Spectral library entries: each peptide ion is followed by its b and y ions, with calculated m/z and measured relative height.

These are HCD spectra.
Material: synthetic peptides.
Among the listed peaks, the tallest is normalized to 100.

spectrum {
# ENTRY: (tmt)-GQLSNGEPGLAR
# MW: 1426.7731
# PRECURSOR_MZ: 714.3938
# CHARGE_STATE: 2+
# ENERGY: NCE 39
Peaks
175.119 ; intensité 41 y1,
246.156 ; intensité 5 y2,
287.192 ; intensité 18 b1,
359.240 ; intensité 2 y3,
415.250 ; intensité 35 b2,
416.262 ; intensité 6 y4,
513.314 ; intensité 100 y5,
528.334 ; intensité 20 b3,
615.366 ; intensité 13 b4,
642.357 ; intensité 2 y6,
699.378 ; intensité 7 y7,
729.409 ; intensité 13 b5,
786.431 ; intensité 16 b6,
813.421 ; intensité 5 y8,
900.453 ; intensité 16 y9,
915.473 ; intensité 47 b7,
1013.537 ; intensité 9 y10,
1069.548 ; intensité 8 b9,
1141.596 ; intensité 3 y11,
1182.632 ; intensité 4 b10,
1253.669 ; intensité 6 b11
}

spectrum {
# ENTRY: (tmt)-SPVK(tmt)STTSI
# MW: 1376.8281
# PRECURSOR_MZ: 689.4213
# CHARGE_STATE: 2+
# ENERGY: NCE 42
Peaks
132.102 ; intensité 2 y1,
219.134 ; intensité 7 y2,
317.202 ; intensité 100 b1,
414.255 ; intensité 4 b2,
435.794 ; intensité 17 b4++,
479.310 ; intensité 16 b5++,
513.323 ; intensité 26 b3,
529.834 ; intensité 23 b6++,
580.358 ; intensité 14 b7++,
623.874 ; intensité 12 b8++,
865.519 ; intensité 17 y6,
870.581 ; intensité 1 b4,
964.588 ; intensité 3 y7,
1061.640 ; intensité 33 y8
}

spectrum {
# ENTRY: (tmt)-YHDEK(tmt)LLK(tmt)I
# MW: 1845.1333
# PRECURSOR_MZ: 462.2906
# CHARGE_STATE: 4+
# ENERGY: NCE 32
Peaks
132.102 ; intensité 2 y1,
265.650 ; intensité 20 b2++,
323.163 ; intensité 32 b3++,
377.878 ; intensité 100 b5+++,
387.685 ; intensité 35 b4++,
393.234 ; intensité 12 b1,
415.573 ; intensité 61 b6+++,
453.268 ; intensité 9 b7+++,
485.310 ; intensité 2 y8+++,
489.360 ; intensité 65 y2,
530.292 ; intensité 8 b2,
536.897 ; intensité 21 y5++,
566.314 ; intensité 26 b5++,
572.354 ; intensité 6 b8+++,
601.418 ; intensité 16 y6++,
602.444 ; intensité 30 y3,
622.856 ; intensité 12 b6++,
645.319 ; intensité 4 b3,
658.931 ; intensité 19 y7++,
679.398 ; intensité 2 b7++,
715.528 ; intensité 9 y4
}

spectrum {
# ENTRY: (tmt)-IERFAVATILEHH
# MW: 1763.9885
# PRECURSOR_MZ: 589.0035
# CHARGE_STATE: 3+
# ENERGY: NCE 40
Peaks
156.077 ; intensité 100 y1,
293.136 ; intensité 4 y2,
314.703 ; intensité 3 b3++,
343.254 ; intensité 5 b1,
423.755 ; intensité 1 b5++,
472.297 ; intensité 2 b2,
473.290 ; intensité 2 b6++,
508.808 ; intensité 4 b7++,
535.262 ; intensité 1 y4,
559.332 ; intensité 30 b8++,
615.874 ; intensité 24 b9++,
628.398 ; intensité 1 b3,
672.416 ; intensité 14 b10++,
736.937 ; intensité 9 b11++,
846.503 ; intensité 1 b5,
1016.609 ; intensité 1 b7,
1117.657 ; intensité 6 b8,
1230.741 ; intensité 4 b9,
1343.825 ; intensité 2 b10,
1472.867 ; intensité 3 b11
}